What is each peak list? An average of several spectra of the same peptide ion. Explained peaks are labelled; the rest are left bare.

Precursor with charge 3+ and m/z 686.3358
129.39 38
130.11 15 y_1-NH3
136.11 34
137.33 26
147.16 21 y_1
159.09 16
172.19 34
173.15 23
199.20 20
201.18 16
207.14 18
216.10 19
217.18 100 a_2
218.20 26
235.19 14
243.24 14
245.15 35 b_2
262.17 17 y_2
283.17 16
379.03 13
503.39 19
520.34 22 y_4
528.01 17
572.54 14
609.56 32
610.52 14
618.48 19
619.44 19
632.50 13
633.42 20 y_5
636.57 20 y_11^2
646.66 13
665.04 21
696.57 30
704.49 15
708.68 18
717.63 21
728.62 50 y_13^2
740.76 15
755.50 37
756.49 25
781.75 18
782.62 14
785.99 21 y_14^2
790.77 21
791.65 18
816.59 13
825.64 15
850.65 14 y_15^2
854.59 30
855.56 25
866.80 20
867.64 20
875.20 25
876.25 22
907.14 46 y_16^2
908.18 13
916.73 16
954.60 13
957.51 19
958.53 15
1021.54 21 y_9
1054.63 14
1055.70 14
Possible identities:
1) MLLEDPSHLGM[Oxidation]IALEEDK, near certain, 99%
Formula: C88H145N21O31S2; Monoisotopic mass: 2055.9857 Da; Share of listed intensity explained: 28%; Order not fixed by the main ion series: M1-L2, P6-S7, H8-L9, G10-A13

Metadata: The sample analysed here came from Zea mays. Tandem mass spectra were obtained by HCD. Fragment m/z values are accurate only to about 0.5.